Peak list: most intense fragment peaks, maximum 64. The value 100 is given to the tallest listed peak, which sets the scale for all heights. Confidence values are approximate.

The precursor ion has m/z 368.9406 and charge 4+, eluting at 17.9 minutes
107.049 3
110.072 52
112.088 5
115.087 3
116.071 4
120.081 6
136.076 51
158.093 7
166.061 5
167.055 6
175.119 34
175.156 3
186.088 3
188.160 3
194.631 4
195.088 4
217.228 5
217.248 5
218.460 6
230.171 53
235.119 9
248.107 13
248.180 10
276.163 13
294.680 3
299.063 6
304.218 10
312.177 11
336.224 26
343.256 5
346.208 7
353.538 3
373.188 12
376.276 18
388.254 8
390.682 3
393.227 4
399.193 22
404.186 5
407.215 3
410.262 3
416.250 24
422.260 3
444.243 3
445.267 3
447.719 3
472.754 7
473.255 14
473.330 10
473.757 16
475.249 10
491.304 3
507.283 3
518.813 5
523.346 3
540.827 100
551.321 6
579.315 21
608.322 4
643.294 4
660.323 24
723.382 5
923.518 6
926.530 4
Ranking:
1. [TMT6plex]-WYPHGQYHR - firm
Molecular formula: C67[13C]4H94N19[15N]O15; Calculated monoisotopic mass: 1471.7312 Da; Precursor error: +1.4 ppm; Share of listed intensity explained: 47%; Cleavages seen: 7 of 8; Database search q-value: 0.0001; Precursor neutral mass: 1471.733 Da; Stretches of unproven order: G5-Q6
Fragment ions:
m/z 175.119: y1
m/z 312.177: y2
m/z 475.249: y3
m/z 660.323: y5
m/z 399.193: y6 2+
m/z 447.719: y7 2+
m/z 416.250: b1
m/z 579.315: b2
m/z 407.215: b4 2+
m/z 158.093: y1-NH3
m/z 643.294: y5-NH3
m/z 390.682: y6-NH3 2+
m/z 388.254: a1
m/z 551.321: a2
m/z 110.072: Imm-H
m/z 112.088: Imm-R-NH3
m/z 136.076: Imm-Y
m/z 230.171: tag ion

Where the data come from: This one is from Rattus norvegicus. Recorded for this sample: material: adenohypophysis; multiplexed conditions: negative control and GnRH (gonadorelin) treated. Proteins were subjected to digestion with trypsin. The peptide ions were fragmented by HCD; the mass spectrometer was Q Exactive HF.